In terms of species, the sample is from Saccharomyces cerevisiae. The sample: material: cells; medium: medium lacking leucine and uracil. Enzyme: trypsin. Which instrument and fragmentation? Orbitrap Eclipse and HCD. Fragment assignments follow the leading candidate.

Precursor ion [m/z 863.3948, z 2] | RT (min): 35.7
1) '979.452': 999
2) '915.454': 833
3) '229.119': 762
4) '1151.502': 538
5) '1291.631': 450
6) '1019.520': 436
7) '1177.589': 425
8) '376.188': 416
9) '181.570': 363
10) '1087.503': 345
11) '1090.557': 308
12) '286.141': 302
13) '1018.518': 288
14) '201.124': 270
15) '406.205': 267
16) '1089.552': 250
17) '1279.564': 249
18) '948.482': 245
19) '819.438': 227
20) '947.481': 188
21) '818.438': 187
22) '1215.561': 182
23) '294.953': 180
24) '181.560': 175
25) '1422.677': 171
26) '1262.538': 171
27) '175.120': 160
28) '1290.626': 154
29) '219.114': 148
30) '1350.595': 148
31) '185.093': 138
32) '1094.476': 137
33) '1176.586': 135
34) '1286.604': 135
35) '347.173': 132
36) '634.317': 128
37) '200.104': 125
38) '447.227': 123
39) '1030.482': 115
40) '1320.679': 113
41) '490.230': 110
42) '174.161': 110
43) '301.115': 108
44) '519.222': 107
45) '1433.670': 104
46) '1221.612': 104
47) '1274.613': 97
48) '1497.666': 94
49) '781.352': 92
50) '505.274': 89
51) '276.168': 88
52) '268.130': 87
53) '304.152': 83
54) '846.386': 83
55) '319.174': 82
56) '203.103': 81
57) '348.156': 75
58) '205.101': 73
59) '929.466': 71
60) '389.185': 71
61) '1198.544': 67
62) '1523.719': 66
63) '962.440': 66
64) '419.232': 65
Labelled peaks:
m/z 175.120: y1 +R
m/z 319.174: y3 +GS
m/z 406.205: y4 +S
m/z 505.274: y5 +V
m/z 634.317: y6 +E
m/z 781.352: y7 +M[Oxidation]
m/z 979.452: y9 +PT
m/z 490.230: y9++
m/z 1094.476: y10 +D
m/z 1151.502: y11 +G
m/z 1279.564: y12 +Q
m/z 1350.595: y13 +A
m/z 1497.666: y14 +F
m/z 229.119: b2 +VE
m/z 376.188: b3 +F
m/z 447.227: b4 +A
m/z 915.454: y9-CH4SO
m/z 1030.482: y10-CH4SO
m/z 1087.503: y11-CH4SO
m/z 1215.561: y12-CH4SO
m/z 1262.538: y12-NH3
m/z 1286.604: y13-CH4SO
m/z 1433.670: y14-CH4SO
m/z 201.124: a2
m/z 419.232: a4
m/z 301.115: int. QGD
m/z 347.173: int. FAQ
m/z 348.156: int. EFA
Sequences that fit:
#1 VEFAQGDPTM[Oxidation]EVSGSR, high
PTMs: oxidation on M10; Matched intensity: 53%; Backbone bonds with an ion: 12 of 15; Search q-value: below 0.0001; From protein: Biotin--protein ligase (BPL1, P48445); Precursor neutral mass: 1724.775 Da